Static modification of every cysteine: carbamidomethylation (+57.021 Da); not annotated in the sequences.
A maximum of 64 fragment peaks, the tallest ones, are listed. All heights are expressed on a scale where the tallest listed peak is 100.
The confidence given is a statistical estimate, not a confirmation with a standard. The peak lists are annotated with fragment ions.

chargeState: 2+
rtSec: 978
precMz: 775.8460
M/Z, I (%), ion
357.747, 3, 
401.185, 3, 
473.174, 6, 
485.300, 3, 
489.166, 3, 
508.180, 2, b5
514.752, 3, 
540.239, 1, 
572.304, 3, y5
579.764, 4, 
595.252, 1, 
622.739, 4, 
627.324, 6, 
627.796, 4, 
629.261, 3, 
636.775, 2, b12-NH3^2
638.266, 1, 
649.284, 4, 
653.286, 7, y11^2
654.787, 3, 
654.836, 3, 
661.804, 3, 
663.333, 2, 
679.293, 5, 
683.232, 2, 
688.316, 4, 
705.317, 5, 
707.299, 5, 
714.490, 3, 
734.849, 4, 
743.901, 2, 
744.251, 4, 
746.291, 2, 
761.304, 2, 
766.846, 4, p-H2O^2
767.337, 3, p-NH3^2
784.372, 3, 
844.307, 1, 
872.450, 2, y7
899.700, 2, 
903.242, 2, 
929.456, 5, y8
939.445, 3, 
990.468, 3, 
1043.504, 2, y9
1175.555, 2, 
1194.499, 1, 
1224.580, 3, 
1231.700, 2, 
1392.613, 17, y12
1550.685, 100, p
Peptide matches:
1. SASMMNGYHGRPDK (confidence 90%)
Modifications: none
Precursor mass error: +0.6 ppm
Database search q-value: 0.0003
Protein match: Long-chain-fatty-acid--CoA ligase (CCNA_03292, A0A0H3CCX6)
Organism: Caulobacter vibrioides
Observed mass: 1549.677 Da

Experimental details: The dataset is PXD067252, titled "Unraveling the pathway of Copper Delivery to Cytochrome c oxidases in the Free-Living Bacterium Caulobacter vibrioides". The biological source of the sample is Caulobacter vibrioides NA1000. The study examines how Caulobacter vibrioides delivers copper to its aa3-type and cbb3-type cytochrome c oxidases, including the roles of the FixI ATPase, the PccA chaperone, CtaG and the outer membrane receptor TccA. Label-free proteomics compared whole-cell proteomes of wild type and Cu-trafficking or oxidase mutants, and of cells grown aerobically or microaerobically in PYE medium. Conditions of this sample: strain: NA1000; material: whole cells. The enzyme used for digestion was trypsin. Measured on timsTOF Pro.